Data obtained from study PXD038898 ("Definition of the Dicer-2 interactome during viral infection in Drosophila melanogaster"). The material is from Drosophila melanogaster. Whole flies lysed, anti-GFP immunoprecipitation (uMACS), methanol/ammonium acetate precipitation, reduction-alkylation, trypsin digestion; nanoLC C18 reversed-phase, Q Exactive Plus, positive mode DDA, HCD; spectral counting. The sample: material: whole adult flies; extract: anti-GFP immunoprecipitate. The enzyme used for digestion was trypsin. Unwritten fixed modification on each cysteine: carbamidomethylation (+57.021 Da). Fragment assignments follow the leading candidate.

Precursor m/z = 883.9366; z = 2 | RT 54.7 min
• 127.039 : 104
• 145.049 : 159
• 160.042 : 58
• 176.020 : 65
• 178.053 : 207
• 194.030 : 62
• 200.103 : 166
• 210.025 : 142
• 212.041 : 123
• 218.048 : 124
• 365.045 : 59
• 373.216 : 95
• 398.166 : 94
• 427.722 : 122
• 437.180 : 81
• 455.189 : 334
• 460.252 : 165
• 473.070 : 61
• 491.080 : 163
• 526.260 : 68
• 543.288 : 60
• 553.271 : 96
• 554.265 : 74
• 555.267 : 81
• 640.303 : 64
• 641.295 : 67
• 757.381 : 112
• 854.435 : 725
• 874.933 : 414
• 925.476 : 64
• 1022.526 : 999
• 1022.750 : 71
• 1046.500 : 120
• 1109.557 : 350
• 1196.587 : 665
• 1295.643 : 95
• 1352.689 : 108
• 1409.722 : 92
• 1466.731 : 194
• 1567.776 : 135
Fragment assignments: b2 (200.103) | y3 (373.216) | b5-NH3 (398.166) | b6-NH3 (455.189) | y4 (460.252) | b7-H2O (553.271) | b7-NH3 (554.265) | b8-H2O (640.303) | b8-NH3 (641.295) | y7 (757.381) | y8 (854.435) | prec-H2O 2+ (874.933) | y9 (925.476) | y10 (1022.526) | y11 (1109.557) | y12 (1196.587) | y13 (1295.643) | y14 (1352.689) | y15 (1409.722) | y16 (1466.731) | y17 (1567.776)
Proposed sequence: QATGGGVSSPAPPAESPTR - almost certain
Mods: none
Formula: C73H119N23O28
Precursor mass error: -0.5 ppm
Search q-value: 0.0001
Precursor neutral mass: 1765.859 Da